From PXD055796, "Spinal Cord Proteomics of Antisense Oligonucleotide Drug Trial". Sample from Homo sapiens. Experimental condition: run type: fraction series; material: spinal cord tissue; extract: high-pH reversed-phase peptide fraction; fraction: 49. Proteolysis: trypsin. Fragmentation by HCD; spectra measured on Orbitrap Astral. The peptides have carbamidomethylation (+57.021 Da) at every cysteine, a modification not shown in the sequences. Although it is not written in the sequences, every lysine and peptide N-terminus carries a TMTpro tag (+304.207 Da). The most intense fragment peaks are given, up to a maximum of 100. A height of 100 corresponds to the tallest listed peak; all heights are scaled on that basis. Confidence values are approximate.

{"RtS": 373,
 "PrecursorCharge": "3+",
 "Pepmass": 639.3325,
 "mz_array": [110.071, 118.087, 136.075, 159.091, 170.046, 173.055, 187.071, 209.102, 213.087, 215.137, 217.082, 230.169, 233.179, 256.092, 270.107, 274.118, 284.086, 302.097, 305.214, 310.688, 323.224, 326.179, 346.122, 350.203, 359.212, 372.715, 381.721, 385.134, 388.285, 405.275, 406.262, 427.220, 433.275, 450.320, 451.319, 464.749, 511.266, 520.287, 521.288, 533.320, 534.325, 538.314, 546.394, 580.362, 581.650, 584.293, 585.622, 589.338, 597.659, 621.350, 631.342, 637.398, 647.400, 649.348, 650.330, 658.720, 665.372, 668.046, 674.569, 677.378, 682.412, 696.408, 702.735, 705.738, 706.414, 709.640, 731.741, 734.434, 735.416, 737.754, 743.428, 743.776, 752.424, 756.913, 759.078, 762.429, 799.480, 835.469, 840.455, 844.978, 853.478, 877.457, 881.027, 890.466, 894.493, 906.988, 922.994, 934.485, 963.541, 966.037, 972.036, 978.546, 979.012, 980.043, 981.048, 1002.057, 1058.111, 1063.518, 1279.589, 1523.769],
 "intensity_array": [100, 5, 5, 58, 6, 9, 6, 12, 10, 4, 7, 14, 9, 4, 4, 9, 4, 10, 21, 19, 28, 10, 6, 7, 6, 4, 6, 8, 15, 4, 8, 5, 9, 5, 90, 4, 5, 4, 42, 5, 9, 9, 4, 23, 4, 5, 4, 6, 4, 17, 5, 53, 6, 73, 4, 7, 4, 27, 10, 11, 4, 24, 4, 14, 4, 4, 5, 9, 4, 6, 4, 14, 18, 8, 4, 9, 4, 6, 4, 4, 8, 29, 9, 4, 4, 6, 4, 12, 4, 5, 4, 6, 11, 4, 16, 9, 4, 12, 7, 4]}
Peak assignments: y1 +K 451.32; y2 +W 637.40; y3 +D 752.42; y4 +T 853.48; b1 +T 406.26; b2 +D 521.29; b3 +Q 649.35; b4 +L 762.43; b5 +D 877.46; b6 +G 934.49; b7 +E 1063.52; b9 +TD 1279.59; y2-NH3++ 310.69; y4-H2O 835.47; y6-H2O++ 511.27; b3-H2O 631.34; a3 621.35; a4 734.43; internal DGE-H2O 284.09; internal DGE 302.10; internal ETD 346.12; imm. W 159.09; whole tag 305.21
Proposed peptide: TDQLDGETDWK (secure)
Modified residues: only the fixed ones
Chemical formula: C71[13C]14H132N16[15N]4O29
Error: -3.3 ppm
Share of listed intensity explained: 44%
Precursor neutral mass: 1914.976 Da
Order not shown by the fragments: none